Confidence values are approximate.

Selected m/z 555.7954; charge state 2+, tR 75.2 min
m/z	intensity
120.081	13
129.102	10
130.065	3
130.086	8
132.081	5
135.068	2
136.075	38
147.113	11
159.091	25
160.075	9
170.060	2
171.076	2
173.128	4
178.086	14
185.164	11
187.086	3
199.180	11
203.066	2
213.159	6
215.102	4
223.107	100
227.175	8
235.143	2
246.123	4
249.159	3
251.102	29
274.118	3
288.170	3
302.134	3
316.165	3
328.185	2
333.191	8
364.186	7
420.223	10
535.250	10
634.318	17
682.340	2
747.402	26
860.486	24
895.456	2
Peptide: SYILVDSWK (confident)
PTMs: none
Theoretical neutral mass: 1109.5757 Da
Precursor error: +0.5 ppm
Explained intensity: 84%
Bond coverage: 7 of 8
From protein: Uncharacterized protein (Bma-dig-1, A0A4E9F4E4)
Position in protein: 4592-4600
Neutral mass: 1109.576 Da
Order taken from the database: S1-Y2
Labelled peaks:
m/z 147.11: y1
m/z 333.19: y2
m/z 420.22: y3
m/z 535.25: y4
m/z 634.32: y5
m/z 747.40: y6
m/z 860.49: y7
m/z 251.10: b2
m/z 364.19: b3
m/z 129.10: y1-H2O
m/z 130.09: y1-NH3
m/z 316.17: y2-NH3
m/z 223.11: a2
m/z 185.16: int. LV-CO
m/z 199.18: int. IL-CO
m/z 203.07: int. DS
m/z 213.16: int. LV
m/z 215.10: int. VD
m/z 227.18: int. IL
m/z 246.12: int. SW-CO
m/z 274.12: int. SW
m/z 302.13: int. VDS
m/z 328.19: int. LVD
m/z 136.08: imm(Y)
m/z 159.09: imm(W)

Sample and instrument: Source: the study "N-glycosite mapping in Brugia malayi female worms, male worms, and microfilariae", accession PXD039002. The specimen is from Brugia malayi. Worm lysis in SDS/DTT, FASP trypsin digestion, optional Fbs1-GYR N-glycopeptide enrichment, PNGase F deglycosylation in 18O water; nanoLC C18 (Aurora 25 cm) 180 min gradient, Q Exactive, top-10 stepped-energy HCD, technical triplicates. Conditions of this sample: material: microfilariae; time: microfilariae; treatment: PNGase F deglycosylation in 18O water; extract: total tryptic peptides (no enrichment). Digest: trypsin. How were the spectra acquired? On Q Exactive, using HCD.